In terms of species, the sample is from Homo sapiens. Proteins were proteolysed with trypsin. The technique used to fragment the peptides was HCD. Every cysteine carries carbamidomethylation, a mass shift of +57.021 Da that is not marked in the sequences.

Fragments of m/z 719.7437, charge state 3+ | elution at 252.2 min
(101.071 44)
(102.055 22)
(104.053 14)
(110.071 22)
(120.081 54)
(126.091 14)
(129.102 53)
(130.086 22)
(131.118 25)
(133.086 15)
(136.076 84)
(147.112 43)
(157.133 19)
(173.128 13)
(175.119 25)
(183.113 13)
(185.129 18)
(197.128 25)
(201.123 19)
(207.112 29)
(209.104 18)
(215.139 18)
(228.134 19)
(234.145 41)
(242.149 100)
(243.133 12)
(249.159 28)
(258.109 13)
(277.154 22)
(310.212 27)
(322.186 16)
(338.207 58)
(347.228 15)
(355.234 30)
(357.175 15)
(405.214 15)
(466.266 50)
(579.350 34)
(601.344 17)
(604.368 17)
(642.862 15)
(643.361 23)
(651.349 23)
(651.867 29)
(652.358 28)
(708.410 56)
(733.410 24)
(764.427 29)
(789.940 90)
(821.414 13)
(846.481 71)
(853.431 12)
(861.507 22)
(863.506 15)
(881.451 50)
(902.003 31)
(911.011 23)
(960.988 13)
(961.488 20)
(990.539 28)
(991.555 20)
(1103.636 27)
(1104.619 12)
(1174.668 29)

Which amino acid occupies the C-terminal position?
Lysine (K)

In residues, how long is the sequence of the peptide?
Residue count: 19.

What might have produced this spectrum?
#1 [-17.0265]-QLLQLYLQALEKEGSLLSK	0.99

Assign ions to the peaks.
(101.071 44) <Q immonium>
(102.055 22) <E immonium>
(104.053 14) <?>
(110.071 22) <?>
(120.081 54) <?>
(126.091 14) <?>
(129.102 53) <y1-H2O>
(130.086 22) <y1-NH3>
(131.118 25) <?>
(133.086 15) <?>
(136.076 84) <Y immonium>
(147.112 43) <y1>
(157.133 19) <internal-AL-CO>
(173.128 13) <internal-SL-CO>
(175.119 25) <?>
(183.113 13) <internal-SL-H2O>
(185.129 18) <internal-AL>
(197.128 25) <a2>
(201.123 19) <internal-SL>
(207.112 29) <b2-H2O>
(209.104 18) <?>
(215.139 18) <internal-LE-CO>
(228.134 19) <?>
(234.145 41) <y2>
(242.149 100) <internal-LQ>
(243.133 12) <internal-LE>
(249.159 28) <internal-LY-CO>
(258.109 13) <?>
(277.154 22) <internal-LY>
(310.212 27) <a3>
(322.186 16) <?>
(338.207 58) <b3>
(347.228 15) <y3>
(355.234 30) <internal-LLQ>
(357.175 15) <?>
(405.214 15) <internal-QLY>
(466.266 50) <b4>
(579.350 34) <b5>
(601.344 17) <?>
(604.368 17) <y6>
(642.862 15) <y12-H2O++>
(643.361 23) <y12-NH3++>
(651.349 23) <?>
(651.867 29) <y12++>
(652.358 28) <?>
(708.410 56) <y13++>
(733.410 24) <y7>
(764.427 29) <?>
(789.940 90) <y14++>
(821.414 13) <?>
(846.481 71) <y15++>
(853.431 12) <?>
(861.507 22) <y8>
(863.506 15) <?>
(881.451 50) <?>
(902.003 31) <y16-NH3++>
(911.011 23) <?>
(960.988 13) <?>
(961.488 20) <?>
(990.539 28) <y9>
(991.555 20) <?>
(1103.636 27) <y10>
(1104.619 12) <?>
(1174.668 29) <y11>